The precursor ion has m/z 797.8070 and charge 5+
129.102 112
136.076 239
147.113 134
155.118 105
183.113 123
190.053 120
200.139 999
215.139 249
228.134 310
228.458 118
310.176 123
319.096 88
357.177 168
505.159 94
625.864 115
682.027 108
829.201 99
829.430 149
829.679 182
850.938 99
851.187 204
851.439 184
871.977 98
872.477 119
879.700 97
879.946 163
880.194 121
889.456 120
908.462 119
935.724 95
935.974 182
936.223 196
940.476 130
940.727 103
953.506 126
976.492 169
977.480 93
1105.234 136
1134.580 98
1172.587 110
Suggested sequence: NIEIDSPYEISRAPDELHYTYLDTFGRPVIVAYK
P(correct): 0.90
Formula: C183H274N44O56 | Mass error: +1.0 ppm | Share of listed intensity explained: 45% | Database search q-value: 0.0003 | Taxon: Homo sapiens | Measured neutral mass: 3983.999 Da
Ions assigned: 200.139 -> a2, 228.134 -> b2, 136.076 -> imm Y, 357.177 -> b3, 1105.234 -> y28^3+, 147.113 -> y1, 953.506 -> y16^2+, 310.176 -> y2, 872.477 -> y15^2+ M+1, 625.864 -> y11^2+, 129.102 -> y1-H2O, 1172.587 -> y30^3+, 1134.580 -> y19-NH3^2+, 871.977 -> y15^2+

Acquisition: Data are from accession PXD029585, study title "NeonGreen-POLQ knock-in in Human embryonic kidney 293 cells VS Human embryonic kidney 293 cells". The sample was sourced from Homo sapiens. The sample: strain: HEK-293T; material: nuclear extract; extract: mNeonGreen-Trap immunoprecipitation. The proteins were cleaved with trypsin. Fragmentation was carried out by HCD, with Orbitrap Exploris 480 as the instrument.